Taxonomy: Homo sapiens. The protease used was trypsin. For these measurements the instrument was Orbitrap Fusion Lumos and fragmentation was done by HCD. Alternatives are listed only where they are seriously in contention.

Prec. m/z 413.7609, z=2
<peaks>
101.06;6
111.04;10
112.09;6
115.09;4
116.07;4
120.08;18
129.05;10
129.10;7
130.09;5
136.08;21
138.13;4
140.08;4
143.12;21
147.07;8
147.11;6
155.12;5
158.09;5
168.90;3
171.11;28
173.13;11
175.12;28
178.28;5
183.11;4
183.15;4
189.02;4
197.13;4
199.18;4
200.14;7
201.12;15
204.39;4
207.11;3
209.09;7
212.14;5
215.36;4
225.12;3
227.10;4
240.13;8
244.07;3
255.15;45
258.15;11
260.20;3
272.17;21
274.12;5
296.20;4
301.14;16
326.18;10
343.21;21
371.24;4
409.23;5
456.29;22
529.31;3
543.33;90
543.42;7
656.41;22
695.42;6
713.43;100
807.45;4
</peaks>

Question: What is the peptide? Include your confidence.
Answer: IGLSLAPR
Assignment confidence: high, 99%

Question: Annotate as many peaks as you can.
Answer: {"175.12": "y_1", "272.17": "y_2", "343.21": "y_3", "456.29": "y_4", "543.33": "y_5", "656.41": "y_6", "713.43": "y_7", "171.11": "b_2", "158.09": "y_1-NH3", "255.15": "y_2-NH3", "326.18": "y_3-NH3", "695.42": "y_7-H2O", "143.12": "a_2", "173.13": "int LS-CO", "183.11": "int LS-H2O", "201.12": "int LS", "240.13": "int GLS-H2O", "258.15": "int GLS", "112.09": "immonium R-NH3"}

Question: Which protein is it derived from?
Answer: F-box only protein 42 (FBXO42, Q6P3S6), residues 478 to 485.

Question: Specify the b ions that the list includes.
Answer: b2.

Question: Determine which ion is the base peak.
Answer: m/z 713.43 is identified as y_7, representing the last 7 residues (GLSLAPR), charge 1+.

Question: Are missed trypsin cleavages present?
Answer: None.